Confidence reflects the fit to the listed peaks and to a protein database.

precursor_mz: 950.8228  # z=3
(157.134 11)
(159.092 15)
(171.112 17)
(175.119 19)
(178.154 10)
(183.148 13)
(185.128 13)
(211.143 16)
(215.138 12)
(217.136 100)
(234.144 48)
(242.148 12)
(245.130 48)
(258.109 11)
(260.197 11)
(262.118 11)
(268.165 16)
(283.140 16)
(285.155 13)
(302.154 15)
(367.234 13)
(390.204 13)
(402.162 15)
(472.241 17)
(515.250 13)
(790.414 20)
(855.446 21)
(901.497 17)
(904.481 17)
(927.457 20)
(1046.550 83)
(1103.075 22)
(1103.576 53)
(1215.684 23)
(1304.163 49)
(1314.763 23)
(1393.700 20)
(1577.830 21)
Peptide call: MLGSQEIGNLVMALGTGIGRDEFNISK
Probability correct: 0.90
Could also be: none in contention
Mods: none | Elemental formula: C122H204N34O40S2 | Theoretical neutral mass: 2849.4415 Da | Explained intensity: 60% | Cleavages seen: 8 of 26 | Protein's organism: Ruegeria pomeroyi | Precursor neutral mass: 2849.447 Da
Ions assigned: {"int AL-28": 157.134, "int LG": 171.112, "int AL": 185.128, "a2": 217.136, "y2": 234.144, "int ALG": 242.148, "b2": 245.130, "int QE": 258.109, "int FN": 262.118, "int IGN": 285.155, "b3": 302.154, "int GSQE": 402.162, "y17^2": 904.481, "y20^2": 1046.550, "y21^2": 1103.075, "y21^2 isotope": 1103.576, "y13": 1393.700, "y15": 1577.830}

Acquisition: Organisms in this study: Alteromonas macleodii and Ruegeria pomeroyi DSS-3. The protein sample was treated with trypsin for digestion. The data come from Orbitrap Fusion.